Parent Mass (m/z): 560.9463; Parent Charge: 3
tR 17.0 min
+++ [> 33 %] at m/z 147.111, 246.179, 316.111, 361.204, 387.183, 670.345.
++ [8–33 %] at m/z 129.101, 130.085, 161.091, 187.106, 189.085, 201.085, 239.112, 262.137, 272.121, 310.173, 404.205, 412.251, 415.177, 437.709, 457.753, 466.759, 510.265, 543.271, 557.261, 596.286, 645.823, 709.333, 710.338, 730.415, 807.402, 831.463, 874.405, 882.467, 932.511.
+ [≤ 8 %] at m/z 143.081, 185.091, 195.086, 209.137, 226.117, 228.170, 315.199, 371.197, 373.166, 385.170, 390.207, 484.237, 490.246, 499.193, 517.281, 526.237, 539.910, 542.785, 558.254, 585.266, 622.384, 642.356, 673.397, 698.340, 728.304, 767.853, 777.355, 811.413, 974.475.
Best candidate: RVDGELHPSEAVEDK [very high, 99%]
PTMs: none; Calculated mass: 1679.8115 Da; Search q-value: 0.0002; Precursor neutral mass: 1679.817 Da; Stretches of unproven order: R1-D3, G4-E5, S9-A11
Peaks accounted for:
147.111: y1
262.137: y2
490.246: y4
777.355: y7
874.405: y8
437.709: y8 2+
371.197: b3
557.261: b5
670.345: b6
807.402: b7
404.205: b7 2+
596.286: b11 2+
645.823: b12 2+
710.338: b13 2+
767.853: b14 2+
129.101: y1-H2O
130.085: y1-NH3
373.166: y3-H2O
543.271: y5-H2O
272.121: VDG internal
385.170: PSEA internal
387.183: SEAV internal
415.177: DGEL internal
484.237: PSEAV internal
Further peaks fit a co-eluting peptide: STTTGHLIYK/2 at m/z 560.80, with b2 189.085, y2 310.173, y5 673.397, b7 698.340, y6 730.415, y7 831.463, y8 932.511

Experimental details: The protein sample was treated with trypsin for digestion. The peptide ions were fragmented by HCD; the mass spectrometer was Orbitrap Exploris 480.